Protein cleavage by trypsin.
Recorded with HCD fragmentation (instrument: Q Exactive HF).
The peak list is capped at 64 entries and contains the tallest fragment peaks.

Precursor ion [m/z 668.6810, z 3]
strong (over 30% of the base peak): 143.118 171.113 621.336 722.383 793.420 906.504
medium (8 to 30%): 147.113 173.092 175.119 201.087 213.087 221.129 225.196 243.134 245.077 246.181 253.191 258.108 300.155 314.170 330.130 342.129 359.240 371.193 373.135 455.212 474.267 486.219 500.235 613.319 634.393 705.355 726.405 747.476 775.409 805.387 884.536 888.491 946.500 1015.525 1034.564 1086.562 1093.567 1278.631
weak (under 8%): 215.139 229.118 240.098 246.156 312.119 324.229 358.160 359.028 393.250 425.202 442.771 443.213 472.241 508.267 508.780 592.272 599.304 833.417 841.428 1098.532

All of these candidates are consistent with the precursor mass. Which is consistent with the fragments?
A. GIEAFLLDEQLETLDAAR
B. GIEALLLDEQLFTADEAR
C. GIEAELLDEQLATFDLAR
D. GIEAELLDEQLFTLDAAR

C

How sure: near certain, 99%
Explained peaks: 143.118 a2+; 171.113 b2+; 173.092 internal-AT; 175.119 y1+; 201.087 internal-EA; 215.139 internal-IE-CO; 229.118 internal-LD; 240.098 internal-EQ-H2O; 243.134 internal-IE; 245.077 internal-DE; 246.156 y2+; 258.108 internal-EQ; 300.155 b3+; 312.119 internal-EAE-H2O; 314.170 internal-IEA; 330.130 internal-EAE; 358.160 internal-LDE; 359.240 y3+; 371.193 b4+; 373.135 internal-DEQ; 443.213 internal-IEAE; 472.241 a5+; 474.267 y4+; 486.219 internal-LDEQ; 500.235 b5+; 508.780 y9-H2O++; 613.319 b6+; 621.336 y5+; 705.355 y6-NH3+; 722.383 y6+; 726.405 b7+; 775.409 y7-H2O+; 793.420 y7+; 841.428 b8+; 888.491 y8-H2O+; 906.504 y8+; 1034.564 y9+; 1098.532 b10+; 1278.631 y11+